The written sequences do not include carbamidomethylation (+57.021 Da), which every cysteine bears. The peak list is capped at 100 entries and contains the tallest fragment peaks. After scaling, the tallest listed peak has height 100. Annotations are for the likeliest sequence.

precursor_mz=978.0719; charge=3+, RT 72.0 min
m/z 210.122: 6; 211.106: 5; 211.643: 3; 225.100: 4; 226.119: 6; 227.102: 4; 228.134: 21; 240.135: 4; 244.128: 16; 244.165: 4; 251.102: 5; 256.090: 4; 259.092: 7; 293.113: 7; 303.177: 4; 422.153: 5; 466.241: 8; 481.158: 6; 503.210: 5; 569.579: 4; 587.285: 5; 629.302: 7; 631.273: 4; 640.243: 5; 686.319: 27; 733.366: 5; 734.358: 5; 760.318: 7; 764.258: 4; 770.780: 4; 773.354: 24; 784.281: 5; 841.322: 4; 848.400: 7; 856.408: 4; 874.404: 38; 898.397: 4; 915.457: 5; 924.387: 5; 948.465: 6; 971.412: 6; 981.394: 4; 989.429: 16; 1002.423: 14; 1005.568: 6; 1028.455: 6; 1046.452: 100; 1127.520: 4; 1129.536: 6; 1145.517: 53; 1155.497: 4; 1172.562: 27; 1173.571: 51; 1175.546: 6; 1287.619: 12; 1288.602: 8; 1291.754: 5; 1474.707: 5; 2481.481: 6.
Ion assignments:
303.177	y2 +QR
466.241	y3 +Y
629.302	y4 +Y
686.319	y5 +G
773.354	y6 +S
874.404	y7 +T
989.429	y8 +D
1046.452	y9 +G
1145.517	y10 +V
971.412	y8-H2O
1127.520	y10-H2O
244.128	a2
259.092	internal-EE
293.113	internal-YE
422.153	internal-YEE
First choice: [Carbamyl]-Q[Deamidated]VYEEEYGSSLEDDVVGDTSGYYQR
Confidence in the match: 0.55
Next best: [Carbamyl]-QVYEEEYGSSLEDDVVGDTSGYYQR picked at isotope +1 0.35
From protein: Annexin A5 (ANXA5, P08758)
Location: 127-151
Observed mass: 2931.194 Da

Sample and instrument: This sample is of Homo sapiens origin. Sample details: clinical group: rheumatoid arthritis; material: CD4+ T cells; method: LC-MS/MS Q Exactive. Protein digestion was performed with trypsin. MS/MS fragmentation: HCD.